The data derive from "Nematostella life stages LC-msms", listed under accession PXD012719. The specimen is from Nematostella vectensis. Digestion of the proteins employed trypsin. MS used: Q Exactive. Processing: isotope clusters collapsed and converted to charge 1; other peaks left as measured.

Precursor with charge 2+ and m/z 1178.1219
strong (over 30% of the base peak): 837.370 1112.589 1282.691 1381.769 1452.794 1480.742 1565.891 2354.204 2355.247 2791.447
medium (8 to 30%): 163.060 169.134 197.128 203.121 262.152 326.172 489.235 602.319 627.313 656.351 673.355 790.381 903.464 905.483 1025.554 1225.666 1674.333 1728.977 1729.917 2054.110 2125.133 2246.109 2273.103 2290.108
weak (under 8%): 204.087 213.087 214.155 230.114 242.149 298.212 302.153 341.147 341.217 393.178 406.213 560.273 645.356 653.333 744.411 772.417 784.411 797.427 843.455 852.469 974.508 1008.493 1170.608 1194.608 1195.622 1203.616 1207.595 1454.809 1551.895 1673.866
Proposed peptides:
* MVAPDLYIAVGISGAIQHLAGMK (prob. 0.90)
Modifications: none
Formula: C106H175N27O29S2
Bonds covered: 13 of 22
Fragment matches:
| m/z | ion |
|---|---|
| 203.121 | a2 |
| 213.087 | internal-PD |
| 214.155 | internal-IQ-CO |
| 242.149 | internal-IQ |
| 302.153 | b3 |
| 326.172 | internal-PDL |
| 341.217 | internal-IAVG |
| 406.213 | y4 |
| 489.235 | internal-PDLY |
| 602.319 | internal-PDLYI |
| 627.313 | b6 |
| 656.351 | y6 |
| 673.355 | internal-PDLYIA |
| 784.411 | y7 |
| 790.381 | b7 |
| 903.464 | b8 |
| 974.508 | b9 |
| 1025.554 | y10 |
| 1112.589 | y11 |
| 1225.666 | y12 |
| 1282.691 | y13 |
| 1381.769 | y14 |
| 1452.794 | y15 |
| 1565.891 | y16 |
| 1728.977 | y17 |
| 2054.110 | y20 |
| 2125.133 | y21 |
| 2355.247 | p |